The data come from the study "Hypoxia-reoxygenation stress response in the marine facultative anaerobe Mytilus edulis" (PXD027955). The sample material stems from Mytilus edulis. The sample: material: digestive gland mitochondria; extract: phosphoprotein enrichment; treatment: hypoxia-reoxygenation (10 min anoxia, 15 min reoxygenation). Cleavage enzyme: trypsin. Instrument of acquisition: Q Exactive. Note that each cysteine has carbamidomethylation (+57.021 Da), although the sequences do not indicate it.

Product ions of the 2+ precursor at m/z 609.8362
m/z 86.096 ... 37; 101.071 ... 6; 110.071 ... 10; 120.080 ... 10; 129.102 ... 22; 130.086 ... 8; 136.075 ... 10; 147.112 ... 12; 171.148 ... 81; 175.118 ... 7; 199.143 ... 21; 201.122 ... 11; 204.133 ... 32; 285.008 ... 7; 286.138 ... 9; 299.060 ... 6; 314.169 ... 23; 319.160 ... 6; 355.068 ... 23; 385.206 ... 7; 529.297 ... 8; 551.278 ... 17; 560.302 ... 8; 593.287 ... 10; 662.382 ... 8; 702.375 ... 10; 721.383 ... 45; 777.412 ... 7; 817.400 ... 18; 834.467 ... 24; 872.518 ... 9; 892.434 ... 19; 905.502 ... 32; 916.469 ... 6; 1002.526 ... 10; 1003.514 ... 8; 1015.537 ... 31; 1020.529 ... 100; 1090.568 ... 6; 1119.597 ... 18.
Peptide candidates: {"VVDALGIPIDGK with a sodium ion in place of a proton (+21.982 Da) (unlocalised)": "90%"}
Interpreted peaks: 86.10 -> Imm-L/I, 129.10 -> y1-H2O, 130.09 -> y1-NH3, 147.11 -> y1, 171.15 -> a2, 199.14 -> b2, 204.13 -> y2, 286.14 -> int VDA, 314.17 -> b3, 385.21 -> b4, 551.28 -> y5, 560.30 -> y11++, 721.38 -> y7, 834.47 -> y8, 905.50 -> y9, 1002.53 -> y10-H2O, 1015.54 -> b10, 1020.53 -> y10, 1119.60 -> y11